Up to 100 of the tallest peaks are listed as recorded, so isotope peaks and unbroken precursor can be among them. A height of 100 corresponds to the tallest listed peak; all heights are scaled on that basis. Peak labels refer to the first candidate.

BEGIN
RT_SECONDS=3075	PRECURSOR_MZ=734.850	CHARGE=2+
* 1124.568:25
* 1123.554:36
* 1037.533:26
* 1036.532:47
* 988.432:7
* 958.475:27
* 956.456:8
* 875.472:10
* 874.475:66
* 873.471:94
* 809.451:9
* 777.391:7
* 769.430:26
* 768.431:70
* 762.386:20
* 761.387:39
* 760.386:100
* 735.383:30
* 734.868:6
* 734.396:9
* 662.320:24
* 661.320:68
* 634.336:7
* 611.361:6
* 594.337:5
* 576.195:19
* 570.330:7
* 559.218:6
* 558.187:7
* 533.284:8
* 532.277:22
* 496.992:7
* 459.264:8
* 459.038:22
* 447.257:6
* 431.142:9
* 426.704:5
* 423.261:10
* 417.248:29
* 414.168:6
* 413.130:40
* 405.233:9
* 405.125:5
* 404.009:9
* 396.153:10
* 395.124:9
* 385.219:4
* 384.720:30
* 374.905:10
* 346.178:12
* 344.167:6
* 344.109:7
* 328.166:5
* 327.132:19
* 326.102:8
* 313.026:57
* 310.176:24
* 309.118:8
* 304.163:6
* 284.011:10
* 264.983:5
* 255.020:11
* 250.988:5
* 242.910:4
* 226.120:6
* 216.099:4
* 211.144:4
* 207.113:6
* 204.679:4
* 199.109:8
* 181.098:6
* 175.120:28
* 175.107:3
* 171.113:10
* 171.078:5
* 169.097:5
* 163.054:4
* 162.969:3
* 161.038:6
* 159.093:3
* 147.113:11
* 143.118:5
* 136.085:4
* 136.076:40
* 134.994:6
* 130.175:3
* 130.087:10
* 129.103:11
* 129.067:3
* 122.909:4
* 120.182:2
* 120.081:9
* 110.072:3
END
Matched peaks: [(175.120, "y1 +R"), (304.163, "y2 +E"), (417.248, "y3 +L"), (532.277, "y4 +D"), (661.320, "y5 +E"), (760.386, "y6 +V"), (873.471, "y7 +L"), (1036.532, "y8 +Y"), (327.132, "b3-H2O"), (414.168, "b4-H2O"), (216.099, "int SQ"), (136.076, "Y immonium"), (533.284, "y4 iso1"), (662.320, "y5 iso1"), (761.387, "y6 iso1"), (762.386, "y6 iso2"), (874.475, "y7 iso1"), (875.472, "y7 iso2"), (1037.533, "y8 iso1")]
Peptide: ESQSYLVEDLER selected as M+1 (prob. 0.90)
Modifications: none | Protein's organism: Homo sapiens | Observed mass: 1467.685 Da (M+1 peak) | Residues whose order the peaks leave open: E1-S4

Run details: Sample from Homo sapiens. Peptides were generated by digestion with trypsin. Frag. method: HCD.